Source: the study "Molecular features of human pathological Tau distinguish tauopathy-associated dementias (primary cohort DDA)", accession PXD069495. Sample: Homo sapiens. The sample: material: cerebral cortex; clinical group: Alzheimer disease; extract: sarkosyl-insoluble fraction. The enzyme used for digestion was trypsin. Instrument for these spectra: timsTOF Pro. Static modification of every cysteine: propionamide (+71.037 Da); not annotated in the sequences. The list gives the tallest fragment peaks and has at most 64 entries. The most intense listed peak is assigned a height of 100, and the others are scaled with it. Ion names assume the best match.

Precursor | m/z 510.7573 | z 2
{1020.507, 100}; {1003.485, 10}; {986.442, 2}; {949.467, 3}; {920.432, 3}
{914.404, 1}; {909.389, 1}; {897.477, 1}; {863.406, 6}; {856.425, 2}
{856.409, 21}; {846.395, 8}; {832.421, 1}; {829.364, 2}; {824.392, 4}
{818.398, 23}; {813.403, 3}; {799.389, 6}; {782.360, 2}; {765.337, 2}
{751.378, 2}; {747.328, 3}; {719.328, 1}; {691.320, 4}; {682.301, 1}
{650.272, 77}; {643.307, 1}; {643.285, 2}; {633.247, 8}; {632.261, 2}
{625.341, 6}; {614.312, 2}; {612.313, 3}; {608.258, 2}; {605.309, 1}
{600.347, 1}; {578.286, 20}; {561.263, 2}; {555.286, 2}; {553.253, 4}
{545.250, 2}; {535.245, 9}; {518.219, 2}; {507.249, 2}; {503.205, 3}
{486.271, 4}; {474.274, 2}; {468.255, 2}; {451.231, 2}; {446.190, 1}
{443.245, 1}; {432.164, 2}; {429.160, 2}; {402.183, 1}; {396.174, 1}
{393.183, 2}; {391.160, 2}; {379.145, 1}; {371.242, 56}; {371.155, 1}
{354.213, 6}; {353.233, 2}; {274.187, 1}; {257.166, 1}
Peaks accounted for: 274.187 = y2 | 371.242 = y3 | 486.271 = y4 | 379.145 = b3 | 535.245 = b4 | 650.272 = b5 | 747.328 = b6 | 846.395 = b7 | 257.166 = y2-NH3 | 353.233 = y3-H2O | 354.213 = y3-NH3 | 468.255 = y4-H2O | 625.341 = y5-NH3 | 799.389 = y6-NH3 | 856.409 = y7-NH3 | 518.219 = b4-NH3 | 632.261 = b5-H2O | 633.247 = b5-NH3 | 829.364 = b7-NH3 | 507.249 = a4 | 719.328 = a6 | 818.398 = a7 | 1020.507 = precursor | 503.205 = internal GCRD
Candidates, best first: {"FGCRDPVR": 0.99}
Mods: only the fixed ones
Molecular formula: C43H69N15O12S
Monoisotopic mass: 1019.4971 Da
Explained intensity: 76%